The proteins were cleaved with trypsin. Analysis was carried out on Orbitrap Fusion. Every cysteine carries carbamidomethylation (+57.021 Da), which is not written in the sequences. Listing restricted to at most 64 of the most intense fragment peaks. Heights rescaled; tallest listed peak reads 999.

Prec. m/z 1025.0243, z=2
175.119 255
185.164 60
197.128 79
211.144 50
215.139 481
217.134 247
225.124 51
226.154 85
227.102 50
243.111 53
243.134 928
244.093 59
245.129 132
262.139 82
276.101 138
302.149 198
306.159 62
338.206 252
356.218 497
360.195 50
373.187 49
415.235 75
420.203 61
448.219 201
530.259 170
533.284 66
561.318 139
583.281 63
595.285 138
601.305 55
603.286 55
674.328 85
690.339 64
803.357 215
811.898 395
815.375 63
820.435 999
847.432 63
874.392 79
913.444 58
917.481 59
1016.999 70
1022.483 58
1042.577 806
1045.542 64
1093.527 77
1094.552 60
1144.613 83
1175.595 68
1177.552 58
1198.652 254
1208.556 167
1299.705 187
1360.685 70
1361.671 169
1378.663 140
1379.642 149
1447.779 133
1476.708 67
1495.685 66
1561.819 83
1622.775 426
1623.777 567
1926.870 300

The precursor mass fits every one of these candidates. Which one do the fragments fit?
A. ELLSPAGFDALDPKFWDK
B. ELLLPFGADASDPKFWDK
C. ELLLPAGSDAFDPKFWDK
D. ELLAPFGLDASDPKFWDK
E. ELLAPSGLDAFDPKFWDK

D, i.e. ELLAPFGLDASDPKFWDK. Count the b and y ions that match: 6 for A, 9 for B, 6 for C, 11 for D and 8 for E.

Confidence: secure
Peaks accounted for: 820.435 = y6; 243.134 = b2; 1623.777 = y14 isotope; 356.218 = b3; 215.139 = a2; 1622.775 = y14; 811.898 = y14^2; 338.206 = b3-18; 217.134 = int. PF-28; 448.219 = y3; 302.149 = int. PFG; 530.259 = int. PFGLD; 1208.556 = y10; 1378.663 = y12; 595.285 = y4; 245.129 = int. PF; 226.154 = int. PK; 674.328 = int. PKFWD; 262.139 = y2; 1093.527 = y9; 415.235 = int. PFGL; 225.124 = b2-18; 373.187 = int. APFG
Probably mixed in: VLM(+15.99)QDFTGVPAVVDLAAMR, 2+, precursor 1025.03. Ions: 175.119 = y1; 306.159 = y2; 360.195 = b3; 561.318 = y5; 1042.577 = y10; 1198.652 = y12; 1299.705 = y13